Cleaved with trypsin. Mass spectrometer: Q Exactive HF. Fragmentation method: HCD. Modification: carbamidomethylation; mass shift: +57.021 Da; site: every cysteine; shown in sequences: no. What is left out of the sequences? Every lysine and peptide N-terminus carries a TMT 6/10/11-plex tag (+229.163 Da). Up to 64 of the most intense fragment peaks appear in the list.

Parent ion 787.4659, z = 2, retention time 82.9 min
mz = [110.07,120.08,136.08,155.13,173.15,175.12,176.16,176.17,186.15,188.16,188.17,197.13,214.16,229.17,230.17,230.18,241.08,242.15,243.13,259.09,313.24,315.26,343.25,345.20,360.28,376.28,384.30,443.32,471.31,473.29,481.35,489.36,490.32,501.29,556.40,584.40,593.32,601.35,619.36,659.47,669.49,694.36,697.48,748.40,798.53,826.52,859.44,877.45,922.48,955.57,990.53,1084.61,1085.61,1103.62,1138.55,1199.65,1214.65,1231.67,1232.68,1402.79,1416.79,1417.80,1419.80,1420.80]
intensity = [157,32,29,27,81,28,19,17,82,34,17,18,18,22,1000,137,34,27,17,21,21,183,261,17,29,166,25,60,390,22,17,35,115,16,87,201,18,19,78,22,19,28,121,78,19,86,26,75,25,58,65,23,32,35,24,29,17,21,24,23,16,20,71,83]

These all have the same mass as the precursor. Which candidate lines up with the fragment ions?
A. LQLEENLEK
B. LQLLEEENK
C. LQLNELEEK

Answer: B

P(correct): 0.99
Assigned peaks: internal-QL-CO (214.16) | cleaved tag (230.17) | internal-EE-H2O (241.08) | internal-QL (242.15) | internal-LE (243.13) | internal-EE (259.09) | a1 (315.26) | b1 (343.25) | y1 (376.28) | a2 (443.32) | b2 (471.31) | y2-NH3 (473.29) | y2 (490.32) | a3 (556.40) | b3 (584.40) | y3-H2O (601.35) | y3 (619.36) | a4 (669.49) | b4 (697.48) | y4 (748.40) | a5 (798.53) | b5 (826.52) | y5-H2O (859.44) | y5 (877.45) | b6 (955.57) | y6 (990.53) | b7 (1084.61) | y7-H2O (1085.61) | y7 (1103.62) | y8-NH3 (1214.65) | y8 (1231.67) | y8 M+1 (1232.68)